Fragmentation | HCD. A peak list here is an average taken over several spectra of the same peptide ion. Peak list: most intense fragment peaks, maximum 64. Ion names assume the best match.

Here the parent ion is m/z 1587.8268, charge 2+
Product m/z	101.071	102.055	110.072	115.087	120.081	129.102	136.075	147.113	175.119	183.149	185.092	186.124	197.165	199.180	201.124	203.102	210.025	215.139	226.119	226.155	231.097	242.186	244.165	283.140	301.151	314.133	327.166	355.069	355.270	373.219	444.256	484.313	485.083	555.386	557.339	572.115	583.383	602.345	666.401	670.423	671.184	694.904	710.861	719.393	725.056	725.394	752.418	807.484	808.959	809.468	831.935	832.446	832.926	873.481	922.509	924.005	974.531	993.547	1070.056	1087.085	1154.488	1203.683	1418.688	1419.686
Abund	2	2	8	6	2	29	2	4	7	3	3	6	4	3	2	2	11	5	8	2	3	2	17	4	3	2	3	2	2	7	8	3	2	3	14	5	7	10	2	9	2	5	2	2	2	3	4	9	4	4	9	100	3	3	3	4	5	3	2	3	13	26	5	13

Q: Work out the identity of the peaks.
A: 175.12 y1 +R | 373.22 y3 +PT | 444.26 y4 +A | 557.34 y5 +L | 807.48 y7 +HL | 922.51 y8 +D | 993.55 y9 +A | 1203.68 y11 +PL | 752.42 y14^2 +DGK | 808.96 y15^2 +L | 873.48 y16^2 +E | 924.01 y17^2 +T | 974.53 y18^2 +T | 1087.09 y20^2 +PQ | 242.19 b2 +KI | 355.27 b3 +L | 484.31 b4 +E | 583.38 b5 +V | 555.39 a5 | 301.15 int. DGK | 327.17 int. PQT | 101.07 imm. Q | 102.06 imm. E | 110.07 imm. H | 809.47 y15^2 isotope

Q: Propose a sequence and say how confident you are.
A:
#1 KILEVSGC[+57.0215]DPQTTELDGKPLADHLLAPTR, 0.99

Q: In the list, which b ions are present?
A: b2, b3, b4 and b5.